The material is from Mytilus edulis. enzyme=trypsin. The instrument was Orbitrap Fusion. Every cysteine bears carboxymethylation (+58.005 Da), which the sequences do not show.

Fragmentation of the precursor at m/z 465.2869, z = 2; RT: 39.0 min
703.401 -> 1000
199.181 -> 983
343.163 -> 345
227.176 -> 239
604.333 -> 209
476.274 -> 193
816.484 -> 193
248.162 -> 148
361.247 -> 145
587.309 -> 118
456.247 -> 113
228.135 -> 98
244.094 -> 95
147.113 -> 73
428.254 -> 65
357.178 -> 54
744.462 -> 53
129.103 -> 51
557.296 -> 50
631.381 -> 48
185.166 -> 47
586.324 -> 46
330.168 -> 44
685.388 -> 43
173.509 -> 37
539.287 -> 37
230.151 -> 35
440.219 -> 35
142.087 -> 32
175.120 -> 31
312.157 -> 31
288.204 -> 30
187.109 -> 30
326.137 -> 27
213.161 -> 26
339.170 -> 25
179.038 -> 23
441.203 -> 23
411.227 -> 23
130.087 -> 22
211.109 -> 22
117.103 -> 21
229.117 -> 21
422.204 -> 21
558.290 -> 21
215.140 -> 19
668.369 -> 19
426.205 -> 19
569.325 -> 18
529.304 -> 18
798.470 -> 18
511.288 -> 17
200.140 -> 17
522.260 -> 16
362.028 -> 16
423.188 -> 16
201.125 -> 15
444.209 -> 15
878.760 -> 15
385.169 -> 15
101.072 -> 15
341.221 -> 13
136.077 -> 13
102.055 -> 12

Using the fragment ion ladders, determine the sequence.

The neutral mass calculated from the precursor m/z 465.2869 and charge 2+ is 928.559 Da.

y ladder, starting at 19.018 for water plus a proton, read from the C-terminus:
y1 147.113: +128.095 = K
y2 248.162: +101.049 = T
y3 361.247: +113.085 = L/I
y4 476.274: +115.027 = D
y5 604.333: +128.059 = Q
y6 703.401: +99.068 = V
y7 816.484: +113.083 = L/I
Subtract the last y ion from the whole peptide (MH+): 113.08 = L/I

The assignment is IIVQDLTK, and calculation gives its mass as 928.559 Da. The ladders do not distinguish L from I.

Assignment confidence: 99%
Assigned peaks:
y1: 147.113
y2: 248.162
y3: 361.247
y4: 476.274
y5: 604.333
y6: 703.401
y7: 816.484
b2: 227.176
y1-H2O: 129.103
y1-NH3: 130.087
y2-H2O: 230.151
y5-H2O: 586.324
y5-NH3: 587.309
y6-H2O: 685.388
y7-H2O: 798.470
a2: 199.181
IV-CO internal: 185.166
VQ-CO internal: 200.140
DL-CO internal: 201.125
IV internal: 213.161
LT internal: 215.140
VQ internal: 228.135
DL internal: 229.117
QD internal: 244.094
DLT-H2O internal: 312.157
DLT internal: 330.168
IVQ internal: 341.221
VQD internal: 343.163
QDL internal: 357.178
IVQD internal: 456.247
imm. Q: 101.072